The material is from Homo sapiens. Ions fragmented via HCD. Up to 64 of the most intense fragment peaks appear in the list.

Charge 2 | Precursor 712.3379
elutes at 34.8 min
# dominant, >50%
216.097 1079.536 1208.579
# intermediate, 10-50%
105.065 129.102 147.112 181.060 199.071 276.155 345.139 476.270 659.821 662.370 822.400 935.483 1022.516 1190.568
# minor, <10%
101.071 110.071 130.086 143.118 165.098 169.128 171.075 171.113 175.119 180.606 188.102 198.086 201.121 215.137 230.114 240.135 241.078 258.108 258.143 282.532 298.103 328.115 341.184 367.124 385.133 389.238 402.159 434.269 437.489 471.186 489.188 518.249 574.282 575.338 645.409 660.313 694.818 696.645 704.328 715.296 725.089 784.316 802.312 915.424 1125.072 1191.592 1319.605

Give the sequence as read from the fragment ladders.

The precursor m/z of 712.3379 at charge 2+ translates to a neutral mass of 1422.661 Da.

y series read C-terminus first; origin at water plus a proton (19.018):
y1 147.112: +128.094 = K
y2 276.155: +129.043 = E
y3 389.238: +113.083 = L/I
y4 476.270: +87.032 = S
y5 575.338: +99.068 = V
y6 662.370: +87.032 = S
y7 822.400: +160.030 = C(+57.02)
y8 935.483: +113.083 = L/I
y9 1022.516: +87.033 = S
y10 1079.536: +57.020 = G
y11 1208.579: +129.043 = E
From the end of the y ladder to the whole peptide (MH+): 215.09 = tentatively N + T, or Q + S, order unknown

b ladder, read from the N-terminal end, beginning with a proton (1.007):
b2 216.097: +215.090 = tentatively N + T, or Q + S, order unknown
b3 345.139: +129.042 = E
b4 402.159: +57.020 = G
b5 489.188: +87.029 = S

So far the sequence reads [gap 215.090]EGSLC(cam)SVSLEK, with masses in place of the unread parts. Any L could be I.

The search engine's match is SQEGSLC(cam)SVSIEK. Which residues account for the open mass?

Gap 215.090 -> SQ (215.091)
Whole peptide: calculated 1422.666 Da, measured 1422.661.

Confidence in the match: 0.99
Ions assigned: immonium Q 101.071, y1-H2O 129.102, y1-NH3 130.086, y1 147.112, a2 188.102, b2-H2O 198.086, b2-NH3 199.071, b2 216.097, int QE-CO 230.114, int QE 258.108, y2-H2O 258.143, y2 276.155, b3-NH3 328.115, b3 345.139, b4-NH3 385.133, y3 389.238, b4 402.159, b5-H2O 471.186, y4 476.270, b5 489.188, y5 575.338, y12-H2O^2 659.821, y12-NH3^2 660.313, y6 662.370, y7 822.400, y8 935.483, y9 1022.516, y10 1079.536, y11-H2O 1190.568, y11 1208.579, y12-NH3 1319.605